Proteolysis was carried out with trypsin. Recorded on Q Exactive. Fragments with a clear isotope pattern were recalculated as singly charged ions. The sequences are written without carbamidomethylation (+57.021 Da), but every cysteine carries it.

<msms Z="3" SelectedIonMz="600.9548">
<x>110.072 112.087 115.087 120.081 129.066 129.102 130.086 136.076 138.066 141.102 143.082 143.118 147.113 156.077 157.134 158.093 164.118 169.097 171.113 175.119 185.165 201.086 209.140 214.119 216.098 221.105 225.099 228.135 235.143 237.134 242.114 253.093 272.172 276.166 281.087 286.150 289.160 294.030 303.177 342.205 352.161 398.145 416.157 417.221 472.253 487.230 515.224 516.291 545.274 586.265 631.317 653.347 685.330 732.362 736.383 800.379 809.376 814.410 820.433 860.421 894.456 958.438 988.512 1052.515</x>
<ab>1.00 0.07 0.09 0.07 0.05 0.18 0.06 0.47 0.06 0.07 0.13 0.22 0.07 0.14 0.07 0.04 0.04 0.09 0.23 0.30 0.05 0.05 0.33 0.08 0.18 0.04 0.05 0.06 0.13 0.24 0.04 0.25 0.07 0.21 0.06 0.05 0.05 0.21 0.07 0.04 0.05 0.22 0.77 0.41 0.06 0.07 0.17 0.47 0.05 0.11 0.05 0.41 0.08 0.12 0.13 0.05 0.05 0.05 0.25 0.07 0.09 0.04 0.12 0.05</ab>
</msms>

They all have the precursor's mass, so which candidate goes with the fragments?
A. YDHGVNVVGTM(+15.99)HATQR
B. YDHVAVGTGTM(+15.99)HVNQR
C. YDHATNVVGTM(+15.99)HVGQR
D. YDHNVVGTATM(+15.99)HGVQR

YDHVAVGTGTM(+15.99)HVNQR, candidate B.

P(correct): 99%
Identified fragments:
175.119  y(1)
303.177  y(2)
417.221  y(3)
516.291  y(4)
653.347  y(5)
800.379  y(6)
416.157  b(3)
515.224  b(4)
586.265  b(5)
685.330  b(6)
158.093  y(1)-NH3
286.150  y(2)-NH3
736.383  y(6)-CH4SO
894.456  y(8)-CH4SO
398.145  b(3)-H2O
487.230  a(4)
143.118  internal-VA-CO
171.113  internal-VA
209.140  internal-HV-CO
214.119  internal-VN
216.098  internal-GTG
225.099  internal-DH-CO
228.135  internal-AVG
237.134  internal-HV
253.093  internal-DH
352.161  internal-DHV
110.072  imm(H)
112.087  imm(R-NH3)
136.076  imm(Y)